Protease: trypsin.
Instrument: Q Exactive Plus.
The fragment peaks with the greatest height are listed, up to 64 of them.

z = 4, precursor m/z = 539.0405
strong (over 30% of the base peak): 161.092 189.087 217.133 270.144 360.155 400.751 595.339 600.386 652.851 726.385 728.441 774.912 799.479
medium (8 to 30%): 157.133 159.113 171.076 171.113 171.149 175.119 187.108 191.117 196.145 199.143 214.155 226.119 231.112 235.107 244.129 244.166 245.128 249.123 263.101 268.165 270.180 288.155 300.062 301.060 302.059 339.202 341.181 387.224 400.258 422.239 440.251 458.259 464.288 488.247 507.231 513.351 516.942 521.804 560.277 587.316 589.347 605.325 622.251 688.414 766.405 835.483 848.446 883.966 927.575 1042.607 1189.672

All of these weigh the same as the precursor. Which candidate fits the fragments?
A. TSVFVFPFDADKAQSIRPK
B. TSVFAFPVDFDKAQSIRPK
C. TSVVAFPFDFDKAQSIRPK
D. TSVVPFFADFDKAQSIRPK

C

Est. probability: 99%
Identified fragments:
mz,ion
244.166,y2
513.351,y4
600.386,y5
728.441,y6
799.479,y7
927.575,y8
464.288,y8(2+)
1042.607,y9
521.804,y9(2+)
1189.672,y10
595.339,y10(2+)
652.851,y11(2+)
726.385,y12(2+)
774.912,y13(2+)
516.942,y13(3+)
848.446,y14(2+)
883.966,y15(2+)
189.087,b2
288.155,b3
387.224,b4
458.259,b5
605.325,b6
766.405,y13-NH3(2+)
171.076,b2-H2O
270.144,b3-H2O
440.251,b5-H2O
587.316,b6-H2O
161.092,a2
159.113,int(SV-CO)
171.113,int(VA)
171.149,int(VV-CO)
187.108,int(SV)
199.143,int(VV)
217.133,int(FP-CO)
235.107,int(FD-CO)
244.129,int(DK)
245.128,int(FP)
263.101,int(FD)
270.180,int(VVA)
360.155,int(PFD)
622.251,int(PFDFD)